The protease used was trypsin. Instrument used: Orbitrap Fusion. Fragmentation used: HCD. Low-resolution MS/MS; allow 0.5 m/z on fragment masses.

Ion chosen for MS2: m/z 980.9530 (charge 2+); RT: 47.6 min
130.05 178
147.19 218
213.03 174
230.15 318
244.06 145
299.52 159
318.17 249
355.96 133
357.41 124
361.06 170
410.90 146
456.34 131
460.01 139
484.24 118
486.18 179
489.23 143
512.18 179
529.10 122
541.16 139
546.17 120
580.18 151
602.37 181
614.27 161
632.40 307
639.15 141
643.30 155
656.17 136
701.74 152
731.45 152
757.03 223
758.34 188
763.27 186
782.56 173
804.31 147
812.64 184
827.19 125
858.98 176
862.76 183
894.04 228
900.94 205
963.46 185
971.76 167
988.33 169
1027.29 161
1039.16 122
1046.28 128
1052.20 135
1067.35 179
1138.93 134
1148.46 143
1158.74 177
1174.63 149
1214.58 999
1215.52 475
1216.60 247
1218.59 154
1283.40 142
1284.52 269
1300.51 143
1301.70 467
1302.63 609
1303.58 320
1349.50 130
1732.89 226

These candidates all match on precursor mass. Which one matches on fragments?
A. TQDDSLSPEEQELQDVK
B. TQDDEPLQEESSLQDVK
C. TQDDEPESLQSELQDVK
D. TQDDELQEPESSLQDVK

A

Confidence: confident, 99%
Interpreted peaks: y1 +K at 147.19; y4 +QDV at 489.23; y5 +L at 602.37; y6 +E at 731.45; y10 at 1214.58; y11 +S at 1301.70; b2 +TQ at 230.15; y1-NH3 at 130.05; b2-NH3 at 213.03; b6-NH3 at 643.30; a6 at 632.40; y10 isotope at 1215.52